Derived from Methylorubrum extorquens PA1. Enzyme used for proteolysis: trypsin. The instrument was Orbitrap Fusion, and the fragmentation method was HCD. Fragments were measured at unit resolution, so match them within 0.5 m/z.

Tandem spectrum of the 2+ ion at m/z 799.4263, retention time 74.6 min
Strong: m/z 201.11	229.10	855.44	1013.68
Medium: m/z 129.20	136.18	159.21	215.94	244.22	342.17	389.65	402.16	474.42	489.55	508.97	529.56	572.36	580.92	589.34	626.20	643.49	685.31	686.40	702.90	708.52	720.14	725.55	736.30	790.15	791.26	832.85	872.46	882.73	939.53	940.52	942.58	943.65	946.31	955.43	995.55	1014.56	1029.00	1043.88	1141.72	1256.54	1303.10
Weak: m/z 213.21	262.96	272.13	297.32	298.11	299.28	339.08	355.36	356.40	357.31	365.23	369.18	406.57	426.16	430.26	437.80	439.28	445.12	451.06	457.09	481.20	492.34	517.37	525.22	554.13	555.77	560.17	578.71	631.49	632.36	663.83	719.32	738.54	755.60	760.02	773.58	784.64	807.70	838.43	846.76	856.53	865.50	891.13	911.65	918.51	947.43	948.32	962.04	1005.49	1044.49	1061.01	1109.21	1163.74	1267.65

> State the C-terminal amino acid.
K (lysine).

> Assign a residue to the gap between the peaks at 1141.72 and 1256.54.
The spacing comes out at 114.82. That corresponds to aspartate (D), residue mass 115.03.

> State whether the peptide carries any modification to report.
No modifications to list.

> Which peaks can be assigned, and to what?
* 129.20 = y1-H2O
* 201.11 = a2
* 229.10 = b2
* 342.17 = b3
* 402.16 = y4
* 439.28 = b4-H2O
* 457.09 = b4
* 643.49 = y6
* 791.26 = precursor-NH3++
* 855.44 = y8
* 856.53 = y8 isotope
* 942.58 = y9
* 943.65 = y9 isotope
* 955.43 = b9
* 1013.68 = y10
* 1014.56 = y10 isotope
* 1141.72 = y11
* 1256.54 = y12
* 1267.65 = b12

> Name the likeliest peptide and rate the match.
DLLDQASPDQIALAK (prob. 99%)